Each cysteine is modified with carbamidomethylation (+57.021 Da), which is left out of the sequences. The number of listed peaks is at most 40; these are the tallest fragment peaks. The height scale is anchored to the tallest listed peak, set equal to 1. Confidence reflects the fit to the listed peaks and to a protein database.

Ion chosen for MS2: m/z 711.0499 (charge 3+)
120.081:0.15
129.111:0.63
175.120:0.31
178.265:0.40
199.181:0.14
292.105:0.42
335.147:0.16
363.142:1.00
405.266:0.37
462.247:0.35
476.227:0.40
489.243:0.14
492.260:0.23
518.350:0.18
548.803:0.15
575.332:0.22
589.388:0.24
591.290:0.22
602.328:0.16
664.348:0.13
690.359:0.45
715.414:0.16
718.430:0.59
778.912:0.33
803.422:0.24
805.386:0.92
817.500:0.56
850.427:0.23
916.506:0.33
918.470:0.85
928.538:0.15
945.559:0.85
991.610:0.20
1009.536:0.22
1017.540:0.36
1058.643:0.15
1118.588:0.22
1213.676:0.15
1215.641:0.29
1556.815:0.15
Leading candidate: IPQVHPPFPTVIDVETWR
Confidence in the match: very high
Other candidates: nothing close
Modified residues: none | Calculated mass: 2130.1262 Da | Mass error: +0.8 ppm | Explained intensity: 42% | Backbone bonds with an ion: 11 of 17 | Protein's organism: Rhizobium etli | Measured neutral mass: 2130.128 Da
Explained peaks: 120.081 -> F immonium, 175.120 -> y1, 462.247 -> y3, 548.803 -> b10-H2O++, 575.332 -> b5, 591.290 -> y4, 690.359 -> y5, 778.912 -> y13++, 805.386 -> y6, 916.506 -> b8, 918.470 -> y7, 1009.536 -> y17++, 1017.540 -> y8, 1118.588 -> y9, 1213.676 -> b11, 1215.641 -> y10, 1556.815 -> y13

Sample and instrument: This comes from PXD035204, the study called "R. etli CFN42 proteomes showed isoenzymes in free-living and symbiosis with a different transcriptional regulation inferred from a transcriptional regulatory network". Material from Rhizobium etli CFN 42 was analysed. Sample details: strain: CFN42; material: free-living cells; setting: free-living culture; time: 6 h growth; medium: minimal medium with ammonium chloride and succinate. Proteolysis: trypsin. Tandem mass spectra were obtained on LTQ by means of HCD fragmentation.